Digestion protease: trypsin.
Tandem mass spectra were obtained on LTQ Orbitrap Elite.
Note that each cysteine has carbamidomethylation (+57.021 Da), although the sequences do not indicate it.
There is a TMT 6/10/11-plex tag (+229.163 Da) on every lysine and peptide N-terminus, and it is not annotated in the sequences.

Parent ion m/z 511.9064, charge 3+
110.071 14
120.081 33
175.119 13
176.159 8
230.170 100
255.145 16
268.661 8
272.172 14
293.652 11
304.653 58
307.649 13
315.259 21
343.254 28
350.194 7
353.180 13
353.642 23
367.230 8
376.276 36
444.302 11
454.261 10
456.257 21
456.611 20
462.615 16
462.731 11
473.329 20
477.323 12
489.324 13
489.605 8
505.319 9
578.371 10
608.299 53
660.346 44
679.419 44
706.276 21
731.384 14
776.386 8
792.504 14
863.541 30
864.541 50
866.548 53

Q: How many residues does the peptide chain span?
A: Peptide length = 12 residues.

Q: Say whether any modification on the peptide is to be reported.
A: Yes - phosphorylation on S3.

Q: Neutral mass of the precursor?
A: From (m/z − 1.00728) × 3 we get 1532.697 Da.

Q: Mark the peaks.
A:
* 110.071 = Imm-H
* 120.081 = Imm-F
* 175.119 = y(1)
* 230.170 = intact tag
* 255.145 = y(2)-NH3
* 272.172 = y(2)
* 304.653 = b(4)-H3PO4++
* 353.180 = b(5)-H3PO4++
* 353.642 = b(4)++
* 367.230 = b(1)
* 456.257 = y(4)
* 608.299 = b(4)-H3PO4
* 660.346 = y(6)
* 706.276 = b(4)
* 731.384 = y(7)
* 776.386 = b(6)-H3PO4

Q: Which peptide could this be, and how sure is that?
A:
1. HGS[+79.9663]DPAFGPSPR | firm, 99%

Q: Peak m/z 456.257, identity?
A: Ion y(4) is the peak at m/z 456.257: the last 4 residues (PSPR), charge 1+.

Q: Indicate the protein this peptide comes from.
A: Family with sequence similarity 83, member H (Fam83h, A0A0G2K8J4), residues 739 to 750.

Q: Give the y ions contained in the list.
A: y1, y2, y4, y6 and y7.